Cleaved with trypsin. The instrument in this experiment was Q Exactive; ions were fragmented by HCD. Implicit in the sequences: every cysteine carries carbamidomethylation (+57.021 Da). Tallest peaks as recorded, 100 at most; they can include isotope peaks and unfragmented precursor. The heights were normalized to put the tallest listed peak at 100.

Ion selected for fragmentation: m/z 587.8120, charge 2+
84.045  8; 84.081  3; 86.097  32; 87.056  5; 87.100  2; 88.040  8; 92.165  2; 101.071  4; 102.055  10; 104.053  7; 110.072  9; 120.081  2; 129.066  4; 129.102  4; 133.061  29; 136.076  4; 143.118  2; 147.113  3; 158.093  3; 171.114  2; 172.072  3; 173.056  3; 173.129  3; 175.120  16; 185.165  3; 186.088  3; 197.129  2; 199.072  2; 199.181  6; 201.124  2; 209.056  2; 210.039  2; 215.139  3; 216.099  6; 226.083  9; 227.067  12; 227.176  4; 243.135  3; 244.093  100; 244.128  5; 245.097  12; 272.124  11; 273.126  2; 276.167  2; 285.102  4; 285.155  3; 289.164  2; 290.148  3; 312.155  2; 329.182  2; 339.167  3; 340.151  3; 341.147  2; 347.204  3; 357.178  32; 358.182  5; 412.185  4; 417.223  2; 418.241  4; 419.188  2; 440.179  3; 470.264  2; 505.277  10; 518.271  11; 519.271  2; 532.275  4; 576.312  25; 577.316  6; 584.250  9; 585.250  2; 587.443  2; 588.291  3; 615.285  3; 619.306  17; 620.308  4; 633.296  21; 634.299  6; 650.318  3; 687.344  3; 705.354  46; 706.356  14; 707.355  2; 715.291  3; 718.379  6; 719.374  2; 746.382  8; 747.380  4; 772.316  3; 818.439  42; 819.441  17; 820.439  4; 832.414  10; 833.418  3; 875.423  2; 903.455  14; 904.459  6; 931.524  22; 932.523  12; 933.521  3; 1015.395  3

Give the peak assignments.
m/z 175.120: y1
m/z 276.167: y2
m/z 347.204: y3
m/z 418.241: y4
m/z 505.277: y5
m/z 576.312: y6
m/z 705.354: y7
m/z 818.439: y8
m/z 931.524: y9
m/z 244.093: b2
m/z 357.178: b3
m/z 470.264: b4
m/z 158.093: y1-NH3
m/z 687.344: y7-H2O
m/z 226.083: b2-H2O
m/z 227.067: b2-NH3
m/z 339.167: b3-H2O
m/z 340.151: b3-NH3
m/z 88.040: a1
m/z 216.099: a2
m/z 329.182: a3
m/z 199.181: int(LL-CO)
m/z 215.139: int(LE-CO)
m/z 227.176: int(LL)
m/z 243.135: int(LE)
m/z 244.128: int(AAT)
m/z 84.045: imm. E-H2O
m/z 86.097: imm. L/I
m/z 101.071: imm. Q
m/z 102.055: imm. E
m/z 87.100: imm. L/I isotope
m/z 245.097: b2 isotope
m/z 358.182: b3 isotope
m/z 577.316: y6 isotope
m/z 706.356: y7 isotope
m/z 707.355: y7 2nd isotope
m/z 819.441: y8 isotope
m/z 820.439: y8 2nd isotope
m/z 932.523: y9 isotope
m/z 933.521: y9 2nd isotope

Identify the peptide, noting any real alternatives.
DQLLEASAATR, confident
Apparently also in the isolation window: DGVANVSIEDR [z=2] - b2 173.056, b3 272.124, y2 290.148, y3 419.188, y4 532.275, y5 619.306, y6 718.379, y7 832.414, y8 903.455